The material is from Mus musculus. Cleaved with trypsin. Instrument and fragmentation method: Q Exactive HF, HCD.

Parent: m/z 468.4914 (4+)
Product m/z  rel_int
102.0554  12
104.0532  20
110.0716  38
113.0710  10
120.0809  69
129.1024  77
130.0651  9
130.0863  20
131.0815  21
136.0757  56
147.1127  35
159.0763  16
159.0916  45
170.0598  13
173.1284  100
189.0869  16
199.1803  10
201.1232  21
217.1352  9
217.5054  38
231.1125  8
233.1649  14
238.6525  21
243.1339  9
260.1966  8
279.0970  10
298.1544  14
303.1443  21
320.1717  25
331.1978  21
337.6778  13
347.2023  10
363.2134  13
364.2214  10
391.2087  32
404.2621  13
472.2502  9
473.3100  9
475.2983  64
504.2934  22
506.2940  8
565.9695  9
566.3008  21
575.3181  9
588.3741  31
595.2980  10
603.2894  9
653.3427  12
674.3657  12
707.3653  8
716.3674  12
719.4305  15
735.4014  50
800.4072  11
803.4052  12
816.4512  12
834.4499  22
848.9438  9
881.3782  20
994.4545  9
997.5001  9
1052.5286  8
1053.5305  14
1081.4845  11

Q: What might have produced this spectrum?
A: ASISRDPFYDMLATRK - confident

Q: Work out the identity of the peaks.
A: immonium M = 104.05; immonium F = 120.08; y1-H2O = 129.10; y1-NH3 = 130.09; a2 = 131.08; immonium Y = 136.08; y1 = 147.11; b2 = 159.08; y3 = 404.26; internal ISRD = 472.25; y4 = 475.30; y6 = 719.43; y13++ = 800.41; y7 = 834.45

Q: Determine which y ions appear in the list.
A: y1, y3, y4, y6, y7 and y13.

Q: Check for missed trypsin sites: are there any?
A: Count: 2. Location: after R5 and R15.